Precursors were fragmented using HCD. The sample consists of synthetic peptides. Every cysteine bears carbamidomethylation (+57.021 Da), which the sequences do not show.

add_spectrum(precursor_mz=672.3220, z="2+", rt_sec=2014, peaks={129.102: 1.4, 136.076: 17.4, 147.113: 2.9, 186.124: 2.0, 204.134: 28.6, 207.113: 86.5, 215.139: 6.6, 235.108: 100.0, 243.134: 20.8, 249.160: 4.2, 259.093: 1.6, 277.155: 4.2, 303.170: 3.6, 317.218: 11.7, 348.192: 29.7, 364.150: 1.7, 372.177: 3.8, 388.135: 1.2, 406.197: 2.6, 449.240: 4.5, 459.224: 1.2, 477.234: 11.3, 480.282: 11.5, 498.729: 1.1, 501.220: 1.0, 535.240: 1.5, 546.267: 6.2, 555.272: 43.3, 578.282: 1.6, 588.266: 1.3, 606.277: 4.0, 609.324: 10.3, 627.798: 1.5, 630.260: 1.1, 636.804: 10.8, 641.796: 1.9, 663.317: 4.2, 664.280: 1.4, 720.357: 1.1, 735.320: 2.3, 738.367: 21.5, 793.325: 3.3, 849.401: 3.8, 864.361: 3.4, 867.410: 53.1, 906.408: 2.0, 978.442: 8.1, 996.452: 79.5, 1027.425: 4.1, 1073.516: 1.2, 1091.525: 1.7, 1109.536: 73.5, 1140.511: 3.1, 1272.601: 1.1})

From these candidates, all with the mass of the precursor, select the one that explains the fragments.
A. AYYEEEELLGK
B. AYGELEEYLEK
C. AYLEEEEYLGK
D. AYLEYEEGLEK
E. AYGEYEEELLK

Candidate C. Matched b and y ions by option: 10 for A, 6 for B, 21 for C, 11 for D and 6 for E.

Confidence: confident, 99%
What each peak is: 147.11 y(1), 204.13 y(2), 317.22 y(3), 480.28 y(4), 609.32 y(5), 738.37 y(6), 867.41 y(7), 996.45 y(8), 498.73 y(8)^2, 1109.54 y(9), 555.27 y(9)^2, 1272.60 y(10), 636.80 y(10)^2, 235.11 b(2), 348.19 b(3), 477.23 b(4), 606.28 b(5), 735.32 b(6), 864.36 b(7), 1027.43 b(8), 1140.51 b(9), 129.10 y(1)-H2O, 186.12 y(2)-H2O, 720.36 y(6)-H2O, 849.40 y(7)-H2O, 978.44 y(8)-H2O, 1091.53 y(9)-H2O, 546.27 y(9)-H2O^2, 627.80 y(10)-H2O^2, 459.22 b(4)-H2O, 588.27 b(5)-H2O, 207.11 a(2), 449.24 a(4), 578.28 a(5), 663.32 precursor-H2O^2, 215.14 int(LE-CO), 243.13 int(LE), 249.16 int(YL-CO), 259.09 int(EE), 277.16 int(YL), 372.18 int(LEE), 388.14 int(EEE), 406.20 int(YLE), 501.22 int(LEEE), 535.24 int(YLEE), 136.08 imm. Y